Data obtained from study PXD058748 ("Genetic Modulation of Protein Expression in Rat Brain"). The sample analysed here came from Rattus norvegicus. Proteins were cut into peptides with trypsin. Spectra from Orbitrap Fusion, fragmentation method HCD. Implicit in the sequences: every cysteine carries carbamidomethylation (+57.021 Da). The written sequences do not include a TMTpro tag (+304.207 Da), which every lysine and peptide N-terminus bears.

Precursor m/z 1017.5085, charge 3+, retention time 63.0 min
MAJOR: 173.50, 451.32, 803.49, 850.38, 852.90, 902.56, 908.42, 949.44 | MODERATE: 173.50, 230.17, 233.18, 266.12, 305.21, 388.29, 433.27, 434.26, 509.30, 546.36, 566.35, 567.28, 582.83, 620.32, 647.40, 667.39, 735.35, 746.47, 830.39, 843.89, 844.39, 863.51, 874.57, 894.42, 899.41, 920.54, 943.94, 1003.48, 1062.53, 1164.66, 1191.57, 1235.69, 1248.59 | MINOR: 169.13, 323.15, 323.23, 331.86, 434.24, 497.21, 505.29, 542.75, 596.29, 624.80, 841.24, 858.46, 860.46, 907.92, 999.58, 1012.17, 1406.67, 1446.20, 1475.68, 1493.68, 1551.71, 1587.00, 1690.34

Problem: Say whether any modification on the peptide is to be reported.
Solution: No modifications to list.

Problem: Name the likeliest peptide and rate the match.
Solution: EADDDVIEGASSGHQAFPGPVTDK (0.99)

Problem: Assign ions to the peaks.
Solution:
y_1	451.32
y_2	566.35
y_3	667.39
y_5	863.51
y_6	920.54
y_7²⁺	509.30
y_8	1164.66
y_8²⁺	582.83
y_9	1235.69
b_1	434.26
b_2	505.29
b_3	620.32
b_4	735.35
b_5	850.38
b_6	949.44
b_7	1062.53
b_8	1191.57
b_9	1248.59
b_11	1406.67
b_12	1493.68
b_14²⁺	844.39
b_15²⁺	908.42
b_16²⁺	943.94
y_7-H2O	999.58
b_12-H2O	1475.68
b_15-H2O²⁺	899.41
int HQ	266.12
int GHQ	323.15
int PGPVTD	567.28
whole tag	305.21

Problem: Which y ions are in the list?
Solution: y1, y2, y3, y5, y6, y7, y8 and y9.

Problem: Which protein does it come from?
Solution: LBH domain containing 2 (Lbhd2, A0ABK0LLT7), residues 147 to 170.